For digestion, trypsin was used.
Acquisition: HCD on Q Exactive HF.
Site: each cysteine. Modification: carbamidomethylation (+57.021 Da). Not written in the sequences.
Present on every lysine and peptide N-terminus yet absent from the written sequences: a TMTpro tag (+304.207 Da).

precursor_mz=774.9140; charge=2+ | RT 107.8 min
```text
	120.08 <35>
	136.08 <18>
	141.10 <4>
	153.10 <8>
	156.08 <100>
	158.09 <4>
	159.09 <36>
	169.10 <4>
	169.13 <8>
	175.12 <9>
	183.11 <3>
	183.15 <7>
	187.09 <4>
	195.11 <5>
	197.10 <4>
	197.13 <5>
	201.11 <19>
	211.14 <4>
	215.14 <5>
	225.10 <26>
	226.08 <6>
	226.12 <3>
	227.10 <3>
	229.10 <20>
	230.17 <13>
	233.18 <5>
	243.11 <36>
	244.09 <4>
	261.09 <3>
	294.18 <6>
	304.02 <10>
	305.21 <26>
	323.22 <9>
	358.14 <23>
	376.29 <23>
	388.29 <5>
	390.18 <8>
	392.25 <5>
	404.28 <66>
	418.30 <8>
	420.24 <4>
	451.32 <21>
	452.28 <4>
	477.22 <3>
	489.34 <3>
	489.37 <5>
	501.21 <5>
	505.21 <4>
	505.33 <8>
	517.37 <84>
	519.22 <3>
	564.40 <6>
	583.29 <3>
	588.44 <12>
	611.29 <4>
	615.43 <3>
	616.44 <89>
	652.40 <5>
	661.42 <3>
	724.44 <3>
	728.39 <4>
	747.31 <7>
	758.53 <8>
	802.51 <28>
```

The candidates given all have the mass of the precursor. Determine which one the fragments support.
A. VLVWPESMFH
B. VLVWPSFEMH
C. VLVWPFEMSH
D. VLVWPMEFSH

Option D.

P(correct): 99%
Fragment ions: y1 = 156.08; y2 = 243.11; y3 = 390.18; y4 = 519.22; y6 = 747.31; b1 = 404.28; b2 = 517.37; b3 = 616.44; b4 = 802.51; y2-H2O = 225.10; y4-H2O = 501.21; a1 = 376.29; a2 = 489.37; a3 = 588.44; PM-CO internal = 201.11; PM internal = 229.10; ME internal = 261.09; PME internal = 358.14; PMEF internal = 505.21; immonium F = 120.08; immonium W = 159.09; intact tag = 305.21